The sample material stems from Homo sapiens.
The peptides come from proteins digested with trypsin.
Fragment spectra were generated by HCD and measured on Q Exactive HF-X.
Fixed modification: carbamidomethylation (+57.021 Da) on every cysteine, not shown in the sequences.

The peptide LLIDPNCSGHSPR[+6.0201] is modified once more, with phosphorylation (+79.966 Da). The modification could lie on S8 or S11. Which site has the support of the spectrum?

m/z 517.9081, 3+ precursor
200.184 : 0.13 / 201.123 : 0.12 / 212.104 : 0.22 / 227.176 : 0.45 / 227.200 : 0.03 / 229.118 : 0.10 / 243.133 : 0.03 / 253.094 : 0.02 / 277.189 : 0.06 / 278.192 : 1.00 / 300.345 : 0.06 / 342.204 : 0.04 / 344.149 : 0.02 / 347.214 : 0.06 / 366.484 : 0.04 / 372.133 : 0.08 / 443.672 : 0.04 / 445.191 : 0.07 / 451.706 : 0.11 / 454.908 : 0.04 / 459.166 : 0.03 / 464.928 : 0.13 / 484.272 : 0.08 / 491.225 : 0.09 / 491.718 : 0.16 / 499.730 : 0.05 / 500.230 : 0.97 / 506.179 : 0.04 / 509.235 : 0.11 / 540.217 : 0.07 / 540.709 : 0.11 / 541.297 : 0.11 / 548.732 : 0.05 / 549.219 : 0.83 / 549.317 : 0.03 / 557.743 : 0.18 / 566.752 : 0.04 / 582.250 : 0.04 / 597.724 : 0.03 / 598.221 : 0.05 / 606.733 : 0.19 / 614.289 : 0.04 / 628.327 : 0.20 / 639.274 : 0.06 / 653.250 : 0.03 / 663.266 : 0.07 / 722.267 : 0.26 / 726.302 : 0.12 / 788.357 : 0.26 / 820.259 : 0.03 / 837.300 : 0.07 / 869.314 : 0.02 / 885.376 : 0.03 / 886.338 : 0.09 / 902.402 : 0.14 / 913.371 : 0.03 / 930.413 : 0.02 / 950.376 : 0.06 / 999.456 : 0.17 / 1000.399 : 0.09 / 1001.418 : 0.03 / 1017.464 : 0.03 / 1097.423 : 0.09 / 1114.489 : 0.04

Localized to S11: LLIDPNCSGHS[+79.9663]PR[+6.0201]. When tested against y3+ at 445.191, y4+ at 582.250 and y5+ at 639.274, the placement at S11 holds and the placement at S8 does not.

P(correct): 0.99
Peak annotations: [(278.192, "y2+"), (445.191, "y3+"), (582.250, "y4+"), (639.274, "y5+"), (726.302, "y6+"), (886.338, "y7+"), (443.672, "y7++"), (1097.423, "y9+"), (549.219, "y9++"), (606.733, "y10++"), (663.266, "y11++"), (227.176, "b2+"), (347.214, "y3-H3PO4+"), (484.272, "y4-H3PO4+"), (541.297, "y5-H3PO4+"), (628.327, "y6-H3PO4+"), (788.357, "y7-H3PO4+"), (869.314, "y7-NH3+"), (902.402, "y8-H3PO4+"), (451.706, "y8-H3PO4++"), (999.456, "y9-H3PO4+"), (500.230, "y9-H3PO4++"), (540.217, "y9-H2O++"), (540.709, "y9-NH3++"), (1114.489, "y10-H3PO4+"), (557.743, "y10-H3PO4++"), (597.724, "y10-H2O++"), (598.221, "y10-NH3++"), (614.289, "y11-H3PO4++"), (201.123, "int(ID-CO)"), (212.104, "int(PN)"), (229.118, "int(ID)"), (342.204, "int(LID)"), (372.133, "int(PNC)"), (459.166, "int(PNCS)"), (653.250, "int(PNCSGH)")]